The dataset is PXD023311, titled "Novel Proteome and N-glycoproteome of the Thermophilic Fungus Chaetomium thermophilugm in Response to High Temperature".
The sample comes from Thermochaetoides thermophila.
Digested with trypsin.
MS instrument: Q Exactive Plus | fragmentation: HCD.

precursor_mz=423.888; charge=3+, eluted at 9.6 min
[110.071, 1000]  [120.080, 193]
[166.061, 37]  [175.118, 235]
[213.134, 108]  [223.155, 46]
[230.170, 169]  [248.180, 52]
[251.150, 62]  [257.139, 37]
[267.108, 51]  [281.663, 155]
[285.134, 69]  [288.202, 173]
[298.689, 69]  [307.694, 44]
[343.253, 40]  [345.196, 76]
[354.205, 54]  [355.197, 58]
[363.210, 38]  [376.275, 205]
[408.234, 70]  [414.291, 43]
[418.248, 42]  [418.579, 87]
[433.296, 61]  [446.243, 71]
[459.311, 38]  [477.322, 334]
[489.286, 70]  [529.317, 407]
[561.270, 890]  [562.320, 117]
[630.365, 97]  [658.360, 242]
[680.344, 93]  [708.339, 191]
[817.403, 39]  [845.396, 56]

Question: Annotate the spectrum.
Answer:
110.071 immonium H
561.270 b3
175.118 y1
120.080 immonium F
708.339 b4
288.202 y2
230.170 cleaved tag
281.663 y4++
562.320 y4
213.134 y3++
680.344 a4
345.196 b1
446.243 b2
408.234 y3-NH3
285.134 int FH
251.150 int HL
355.197 y5++
845.396 b5
223.155 int HL-CO
418.248 a2
817.403 a5
257.139 int FH-CO

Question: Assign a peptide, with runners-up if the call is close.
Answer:
1. (tmt)-DTDFHHLR (prob. 99%)